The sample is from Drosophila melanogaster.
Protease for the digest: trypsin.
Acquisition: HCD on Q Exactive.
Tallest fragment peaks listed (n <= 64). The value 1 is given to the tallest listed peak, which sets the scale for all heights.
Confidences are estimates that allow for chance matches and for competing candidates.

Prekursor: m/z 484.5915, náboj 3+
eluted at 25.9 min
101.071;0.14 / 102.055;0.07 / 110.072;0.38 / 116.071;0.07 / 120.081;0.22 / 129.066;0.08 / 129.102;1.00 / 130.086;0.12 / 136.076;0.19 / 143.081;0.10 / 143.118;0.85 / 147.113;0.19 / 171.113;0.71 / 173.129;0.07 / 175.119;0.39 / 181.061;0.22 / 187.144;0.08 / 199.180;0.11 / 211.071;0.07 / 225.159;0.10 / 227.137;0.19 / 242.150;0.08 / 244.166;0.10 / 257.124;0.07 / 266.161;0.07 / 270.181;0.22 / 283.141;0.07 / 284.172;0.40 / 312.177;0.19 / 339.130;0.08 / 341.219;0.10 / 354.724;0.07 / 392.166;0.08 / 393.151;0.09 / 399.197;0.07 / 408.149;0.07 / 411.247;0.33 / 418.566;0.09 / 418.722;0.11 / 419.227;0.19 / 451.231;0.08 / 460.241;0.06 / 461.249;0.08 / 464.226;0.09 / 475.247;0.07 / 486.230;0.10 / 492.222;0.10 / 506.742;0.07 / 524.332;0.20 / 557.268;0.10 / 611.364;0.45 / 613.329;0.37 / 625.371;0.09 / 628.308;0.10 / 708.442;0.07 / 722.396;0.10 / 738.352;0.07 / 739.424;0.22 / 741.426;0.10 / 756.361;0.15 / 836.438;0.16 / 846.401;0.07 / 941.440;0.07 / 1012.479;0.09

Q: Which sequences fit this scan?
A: AVVAVAGQGAAASN(+0.98)HK
P(correct): 0.99

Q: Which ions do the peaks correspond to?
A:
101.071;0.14 [imm(Q)] / 102.055;0.07 [unknown] / 110.072;0.38 [imm(H)] / 116.071;0.07 [unknown] / 120.081;0.22 [unknown] / 129.066;0.08 [unknown] / 129.102;1.00 [y1-H2O] / 130.086;0.12 [y1-NH3] / 136.076;0.19 [unknown] / 143.081;0.10 [unknown] / 143.118;0.85 [a2] / 147.113;0.19 [y1] / 171.113;0.71 [b2] / 173.129;0.07 [unknown] / 175.119;0.39 [unknown] / 181.061;0.22 [unknown] / 187.144;0.08 [unknown] / 199.180;0.11 [unknown] / 211.071;0.07 [unknown] / 225.159;0.10 [unknown] / 227.137;0.19 [unknown] / 242.150;0.08 [int AVA] / 244.166;0.10 [unknown] / 257.124;0.07 [int AGQ] / 266.161;0.07 [y2-H2O] / 270.181;0.22 [b3] / 283.141;0.07 [unknown] / 284.172;0.40 [y2] / 312.177;0.19 [unknown] / 339.130;0.08 [unknown] / 341.219;0.10 [b4] / 354.724;0.07 [unknown] / 392.166;0.08 [unknown] / 393.151;0.09 [unknown] / 399.197;0.07 [y3] / 408.149;0.07 [unknown] / 411.247;0.33 [unknown] / 418.566;0.09 [unknown] / 418.722;0.11 [unknown] / 419.227;0.19 [unknown] / 451.231;0.08 [unknown] / 460.241;0.06 [unknown] / 461.249;0.08 [unknown] / 464.226;0.09 [unknown] / 475.247;0.07 [unknown] / 486.230;0.10 [y4] / 492.222;0.10 [unknown] / 506.742;0.07 [y11 2+] / 524.332;0.20 [unknown] / 557.268;0.10 [y5] / 611.364;0.45 [unknown] / 613.329;0.37 [unknown] / 625.371;0.09 [unknown] / 628.308;0.10 [y6] / 708.442;0.07 [unknown] / 722.396;0.10 [unknown] / 738.352;0.07 [y8-H2O] / 739.424;0.22 [unknown] / 741.426;0.10 [unknown] / 756.361;0.15 [y8] / 836.438;0.16 [unknown] / 846.401;0.07 [unknown] / 941.440;0.07 [y10] / 1012.479;0.09 [y11]

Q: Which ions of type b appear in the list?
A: b2, b3 and b4.

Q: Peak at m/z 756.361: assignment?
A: That peak, m/z 756.361, is y8: the last 8 residues (GAAASNHK), charge 1+.